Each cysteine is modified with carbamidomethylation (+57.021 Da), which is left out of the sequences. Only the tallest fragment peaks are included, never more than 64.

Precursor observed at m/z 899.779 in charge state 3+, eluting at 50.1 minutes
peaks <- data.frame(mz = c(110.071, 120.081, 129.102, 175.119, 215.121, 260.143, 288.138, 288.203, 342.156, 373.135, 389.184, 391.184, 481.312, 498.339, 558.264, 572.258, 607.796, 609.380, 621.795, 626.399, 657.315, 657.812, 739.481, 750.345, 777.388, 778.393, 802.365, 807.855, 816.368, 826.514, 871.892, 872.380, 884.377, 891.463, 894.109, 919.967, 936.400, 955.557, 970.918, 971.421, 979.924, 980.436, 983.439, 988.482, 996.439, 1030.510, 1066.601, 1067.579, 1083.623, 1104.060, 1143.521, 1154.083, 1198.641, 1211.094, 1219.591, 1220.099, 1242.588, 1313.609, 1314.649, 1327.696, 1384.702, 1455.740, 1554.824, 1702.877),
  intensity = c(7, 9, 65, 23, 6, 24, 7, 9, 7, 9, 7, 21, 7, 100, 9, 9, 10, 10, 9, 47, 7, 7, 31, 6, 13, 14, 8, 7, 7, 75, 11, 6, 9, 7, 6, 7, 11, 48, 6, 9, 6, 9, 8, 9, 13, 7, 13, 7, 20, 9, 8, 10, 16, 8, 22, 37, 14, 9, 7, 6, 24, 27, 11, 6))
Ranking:
* MKMTFYGHFVAGEDQESIQPLLR - 99%
Intensity explained: 78%
Bond coverage: 18 of 22
Protein: Proline dehydrogenase 1, mitochondrial (PRODH, O43272)
Location: 109-131
Protein's organism: Homo sapiens
Assigned peaks: y1 +R at 175.12 | y2 +L at 288.20 | y4 +PL at 498.34 | y5 +Q at 626.40 | y6 +I at 739.48 | y7 +S at 826.51 | y8 +E at 955.56 | y9 +Q at 1083.62 | y10 +D at 1198.64 | y11 +E at 1327.70 | y12 +G at 1384.70 | y13 +A at 1455.74 | y14 +V at 1554.82 | y16++ +HF at 919.97 | y20++ at 1154.08 | y21++ +M at 1219.59 | b2 +MK at 260.14 | b3 +M at 391.18 | b6 +TFY at 802.37 | b8 +GH at 996.44 | b9 +F at 1143.52 | b9++ at 572.26 | b10 +V at 1242.59 | b10++ at 621.80 | b11 +A at 1313.61 | b11++ at 657.32 | b13++ +GE at 750.35 | b14++ +D at 807.86 | b15++ +Q at 871.89 | b16++ +E at 936.40 | b17++ +S at 979.92 | y4-NH3 at 481.31 | y5-NH3 at 609.38 | y9-NH3 at 1066.60 | y21-NH3++ at 1211.09 | b17-H2O++ at 970.92 | b17-NH3++ at 971.42 | prec-NH3+++ at 894.11 | GHF internal at 342.16 | EDQ internal at 373.14 | H immonium at 110.07 | F immonium at 120.08 | b11++ M+1 at 657.81 | y21++ M+1 at 1220.10

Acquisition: Derived from Homo sapiens. Tandem mass spectra were obtained by HCD.